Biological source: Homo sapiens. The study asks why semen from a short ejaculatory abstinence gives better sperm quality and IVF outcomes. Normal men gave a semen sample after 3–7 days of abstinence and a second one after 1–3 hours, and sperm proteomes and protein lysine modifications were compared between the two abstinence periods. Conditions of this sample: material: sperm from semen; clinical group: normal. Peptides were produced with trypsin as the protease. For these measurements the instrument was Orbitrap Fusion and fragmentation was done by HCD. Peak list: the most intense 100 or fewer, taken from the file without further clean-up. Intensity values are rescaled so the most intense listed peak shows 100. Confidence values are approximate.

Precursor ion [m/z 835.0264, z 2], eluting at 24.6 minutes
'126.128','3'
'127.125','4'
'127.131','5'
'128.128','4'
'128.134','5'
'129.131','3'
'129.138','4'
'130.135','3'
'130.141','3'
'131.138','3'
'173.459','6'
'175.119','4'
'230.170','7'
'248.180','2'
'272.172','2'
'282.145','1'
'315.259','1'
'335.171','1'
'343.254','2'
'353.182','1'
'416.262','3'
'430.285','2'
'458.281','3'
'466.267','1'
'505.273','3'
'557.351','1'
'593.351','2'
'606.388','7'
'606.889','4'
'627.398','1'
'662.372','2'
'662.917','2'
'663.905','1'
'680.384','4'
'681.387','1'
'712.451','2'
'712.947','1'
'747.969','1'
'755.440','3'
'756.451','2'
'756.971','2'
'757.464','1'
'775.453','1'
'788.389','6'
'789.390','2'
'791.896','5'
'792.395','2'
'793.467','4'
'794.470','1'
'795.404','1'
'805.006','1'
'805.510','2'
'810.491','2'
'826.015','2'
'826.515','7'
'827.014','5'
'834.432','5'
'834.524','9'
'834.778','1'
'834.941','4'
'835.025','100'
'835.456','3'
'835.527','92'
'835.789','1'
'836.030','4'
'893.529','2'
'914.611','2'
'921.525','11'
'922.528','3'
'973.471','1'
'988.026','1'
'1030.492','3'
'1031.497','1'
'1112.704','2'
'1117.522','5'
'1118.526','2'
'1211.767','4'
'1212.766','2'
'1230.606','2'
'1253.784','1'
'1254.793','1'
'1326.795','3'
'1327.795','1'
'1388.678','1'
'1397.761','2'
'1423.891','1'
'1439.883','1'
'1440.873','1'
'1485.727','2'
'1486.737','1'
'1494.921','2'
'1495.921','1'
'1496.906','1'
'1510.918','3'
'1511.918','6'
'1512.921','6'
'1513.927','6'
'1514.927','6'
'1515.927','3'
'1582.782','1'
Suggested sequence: [TMT6plex]-LDVK[TMT6plex]PLEAVAR, almost certain
Mods: a TMT 6/10/11-plex tag on the N-terminus and a TMT 6/10/11-plex tag on K4
Elemental formula: C70[13C]8H135N17[15N]2O20
Calculated mass: 1668.0340 Da
Precursor mass error: +2.6 ppm
Intensity explained: 67%
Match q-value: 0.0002
Order not fixed by the main ion series: P5-E7
What each peak is: y1 175.119; y4 416.262; y7 755.440; y8 1112.704; y9 1211.767; y9^2+ 606.388; y10 1326.795; y10^2+ 663.905; b1 343.254; b2 458.281; b3 557.351; b4 914.611; b7 1253.784; b7^2+ 627.398; b8^2+ 662.917; b9 1423.891; b9^2+ 712.451; b10 1494.921; b10^2+ 747.969; a1 315.259; a2 430.285; p-H2O^2+ 826.015; p-NH3^2+ 826.515; p^2+ 835.025; whole tag 230.170; tag reporter 126.128; tag reporter 127.125; tag reporter 127.131; tag reporter 128.128; tag reporter 128.134; tag reporter 129.131; tag reporter 129.138; tag reporter 130.135; tag reporter 130.141; tag reporter 131.138; y9^2+ isotope 606.889; b9^2+ isotope 712.947; p-NH3^2+ isotope 827.014; p^2+ isotope 835.527; p^2+ 2nd isotope 836.030; y9 isotope 1212.766; b7 isotope 1254.793; y10 isotope 1327.795; b10 isotope 1495.921